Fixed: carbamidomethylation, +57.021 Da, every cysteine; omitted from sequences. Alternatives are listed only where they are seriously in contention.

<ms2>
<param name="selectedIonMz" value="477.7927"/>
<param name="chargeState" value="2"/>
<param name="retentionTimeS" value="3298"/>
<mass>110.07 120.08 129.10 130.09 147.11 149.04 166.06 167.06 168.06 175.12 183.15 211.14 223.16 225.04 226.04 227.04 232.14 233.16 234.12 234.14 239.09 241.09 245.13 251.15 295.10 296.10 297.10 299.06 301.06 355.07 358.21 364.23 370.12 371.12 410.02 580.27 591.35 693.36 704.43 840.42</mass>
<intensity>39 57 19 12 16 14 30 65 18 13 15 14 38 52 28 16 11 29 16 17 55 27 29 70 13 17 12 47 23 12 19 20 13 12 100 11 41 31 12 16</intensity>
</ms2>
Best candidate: IHIPFISK, probability 0.98
Modified residues: none | Cleavages seen: 4 of 7 | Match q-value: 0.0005 | Protein's organism: Homo sapiens | Observed mass: 953.571 Da
Peaks accounted for: 110.07 [imm. H], 120.08 [imm. F], 129.10 [y1-H2O], 130.09 [y1-NH3], 147.11 [y1], 223.16 [a2], 234.14 [y2], 251.15 [b2], 358.21 [int. IPF], 364.23 [b3], 591.35 [y5], 704.43 [y6]

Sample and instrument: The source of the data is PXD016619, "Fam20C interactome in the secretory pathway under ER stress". The sample material stems from Homo sapiens. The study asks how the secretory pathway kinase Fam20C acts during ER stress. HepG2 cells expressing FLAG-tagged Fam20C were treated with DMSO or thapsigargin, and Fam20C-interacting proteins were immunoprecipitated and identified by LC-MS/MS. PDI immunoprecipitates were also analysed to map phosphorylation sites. enzyme=trypsin. Instrument used: Q Exactive. Fragmentation used: HCD.